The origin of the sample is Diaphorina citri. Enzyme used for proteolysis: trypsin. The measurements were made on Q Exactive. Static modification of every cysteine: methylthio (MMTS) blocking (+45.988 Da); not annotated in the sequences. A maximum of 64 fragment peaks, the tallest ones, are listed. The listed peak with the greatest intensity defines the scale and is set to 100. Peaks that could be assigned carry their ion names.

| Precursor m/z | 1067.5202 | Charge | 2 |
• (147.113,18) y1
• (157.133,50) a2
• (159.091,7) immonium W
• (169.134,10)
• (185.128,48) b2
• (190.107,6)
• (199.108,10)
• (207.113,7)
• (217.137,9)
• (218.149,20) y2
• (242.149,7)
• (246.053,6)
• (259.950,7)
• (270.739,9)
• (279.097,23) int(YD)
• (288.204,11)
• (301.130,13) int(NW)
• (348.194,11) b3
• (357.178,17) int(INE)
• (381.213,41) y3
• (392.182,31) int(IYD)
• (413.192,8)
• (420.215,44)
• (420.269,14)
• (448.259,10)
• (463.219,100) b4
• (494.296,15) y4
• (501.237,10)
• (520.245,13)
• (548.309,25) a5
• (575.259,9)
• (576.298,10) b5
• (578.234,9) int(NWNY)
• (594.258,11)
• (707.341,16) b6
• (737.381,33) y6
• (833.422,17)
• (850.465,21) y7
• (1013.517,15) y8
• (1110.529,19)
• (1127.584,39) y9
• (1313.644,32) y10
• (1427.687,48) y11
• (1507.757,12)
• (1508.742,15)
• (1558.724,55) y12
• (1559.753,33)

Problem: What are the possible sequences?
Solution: AIYDIMNWNYINELYAK - 0.99

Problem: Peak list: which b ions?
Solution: b2, b3, b4, b5 and b6.

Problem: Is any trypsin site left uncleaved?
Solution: None.